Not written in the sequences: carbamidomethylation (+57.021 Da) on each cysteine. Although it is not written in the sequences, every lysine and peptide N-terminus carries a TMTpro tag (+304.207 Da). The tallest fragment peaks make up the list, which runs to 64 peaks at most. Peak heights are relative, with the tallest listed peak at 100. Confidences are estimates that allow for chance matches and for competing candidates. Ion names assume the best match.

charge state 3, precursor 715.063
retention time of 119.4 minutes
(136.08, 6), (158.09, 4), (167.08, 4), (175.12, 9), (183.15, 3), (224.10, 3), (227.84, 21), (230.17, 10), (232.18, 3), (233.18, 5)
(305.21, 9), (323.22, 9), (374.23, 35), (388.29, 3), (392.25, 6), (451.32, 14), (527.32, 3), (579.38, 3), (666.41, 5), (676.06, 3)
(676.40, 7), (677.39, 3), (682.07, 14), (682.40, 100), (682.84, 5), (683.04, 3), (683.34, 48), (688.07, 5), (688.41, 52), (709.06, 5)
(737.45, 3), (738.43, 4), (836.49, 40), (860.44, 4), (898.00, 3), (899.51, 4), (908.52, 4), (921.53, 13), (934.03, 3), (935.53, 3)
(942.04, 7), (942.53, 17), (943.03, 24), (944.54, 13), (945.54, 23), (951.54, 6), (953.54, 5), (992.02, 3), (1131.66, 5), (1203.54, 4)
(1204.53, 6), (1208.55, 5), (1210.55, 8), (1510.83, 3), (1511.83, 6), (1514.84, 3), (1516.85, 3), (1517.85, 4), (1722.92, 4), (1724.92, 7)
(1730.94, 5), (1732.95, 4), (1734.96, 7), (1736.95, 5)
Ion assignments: 451.32 -> y1, 579.38 -> y2, 666.41 -> y3, 737.45 -> y4, 921.53 -> y6, 1131.66 -> y8, 738.43 -> y11^2, 836.49 -> y13^2, 682.40 -> prec-98^3, 709.06 -> prec-18^3, 305.21 -> tag ion
Interpretation: S[+79.9663]PVSTRPLPSASQK (confidence 0.95)
Modified residues: phosphorylation on S1; Monoisotopic mass: 2142.1695 Da; Explained intensity: 30%; Bond coverage: 8 of 13; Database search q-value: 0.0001; Organism: Homo sapiens; Order taken from the database: P2-V3, S4-R6, P7-L8, P9-S10

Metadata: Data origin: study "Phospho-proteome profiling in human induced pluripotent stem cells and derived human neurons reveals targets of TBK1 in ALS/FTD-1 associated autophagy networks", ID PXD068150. Sample: Homo sapiens. Experimental condition: method: TMTpro 18-plex, Orbitrap HCD MS2. Enzyme: trypsin. Dissociation method: HCD.